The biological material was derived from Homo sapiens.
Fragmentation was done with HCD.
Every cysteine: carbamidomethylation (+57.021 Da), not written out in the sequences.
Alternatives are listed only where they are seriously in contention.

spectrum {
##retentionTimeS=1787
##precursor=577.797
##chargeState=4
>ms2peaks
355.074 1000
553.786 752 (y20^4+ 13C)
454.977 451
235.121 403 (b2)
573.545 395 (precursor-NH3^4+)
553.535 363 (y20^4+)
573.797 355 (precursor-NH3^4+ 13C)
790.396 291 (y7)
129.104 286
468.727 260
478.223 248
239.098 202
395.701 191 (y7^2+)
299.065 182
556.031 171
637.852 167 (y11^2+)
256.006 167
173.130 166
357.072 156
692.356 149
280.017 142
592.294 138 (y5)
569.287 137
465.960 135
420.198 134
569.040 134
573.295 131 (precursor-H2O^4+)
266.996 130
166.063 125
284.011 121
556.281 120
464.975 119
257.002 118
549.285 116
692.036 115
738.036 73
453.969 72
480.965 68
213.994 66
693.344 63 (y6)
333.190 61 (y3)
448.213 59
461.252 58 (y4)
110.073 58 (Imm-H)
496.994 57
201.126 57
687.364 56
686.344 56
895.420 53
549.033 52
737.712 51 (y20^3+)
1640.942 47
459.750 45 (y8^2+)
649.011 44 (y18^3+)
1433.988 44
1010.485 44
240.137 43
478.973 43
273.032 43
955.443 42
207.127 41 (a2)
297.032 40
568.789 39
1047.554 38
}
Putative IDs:
  PHENGNNGTIKVEKPTMQASR	0.99
PTMs: none | Formula: C95H158N32O33S | Matched intensity: 37% | Backbone bonds with an ion: 10 of 20 | Protein match: Ras-related protein Rab-31 (RAB31, Q13636) | Residues: 172-192 | Organism: Homo sapiens | Observed mass: 2307.159 Da | Order not fixed by the main ion series: N4-I10, K11-E13, A19-R21